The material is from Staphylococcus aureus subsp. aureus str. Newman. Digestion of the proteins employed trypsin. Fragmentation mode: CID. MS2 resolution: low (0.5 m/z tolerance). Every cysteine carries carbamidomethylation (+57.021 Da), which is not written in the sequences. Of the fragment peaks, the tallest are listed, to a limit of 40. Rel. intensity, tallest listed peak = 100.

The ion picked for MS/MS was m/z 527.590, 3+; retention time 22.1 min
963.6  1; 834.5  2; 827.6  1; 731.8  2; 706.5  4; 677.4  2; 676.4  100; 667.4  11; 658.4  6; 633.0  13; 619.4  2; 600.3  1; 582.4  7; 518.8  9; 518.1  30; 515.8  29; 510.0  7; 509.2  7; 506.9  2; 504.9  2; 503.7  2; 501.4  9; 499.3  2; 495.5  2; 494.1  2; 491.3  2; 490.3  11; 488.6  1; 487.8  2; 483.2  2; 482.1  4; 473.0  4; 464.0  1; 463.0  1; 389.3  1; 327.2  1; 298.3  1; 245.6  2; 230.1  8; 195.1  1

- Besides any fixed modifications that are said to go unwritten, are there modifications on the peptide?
  Yes, the peptide carries a heavy SILAC label on R14.

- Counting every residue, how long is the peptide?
  Its length is 14 residues.

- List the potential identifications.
  1) TQSTTVEQSEPHAR[+10.0083] - 99%

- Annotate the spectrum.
  230.1 b2; 490.3 y4; 491.3 y4 13C; 501.4 b5-H2O; 582.4 y10++; 619.4 y5; 633.0 y11++; 667.4 y12-H2O++; 676.4 y12++; 706.5 y6

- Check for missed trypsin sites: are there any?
  The peptide contains none.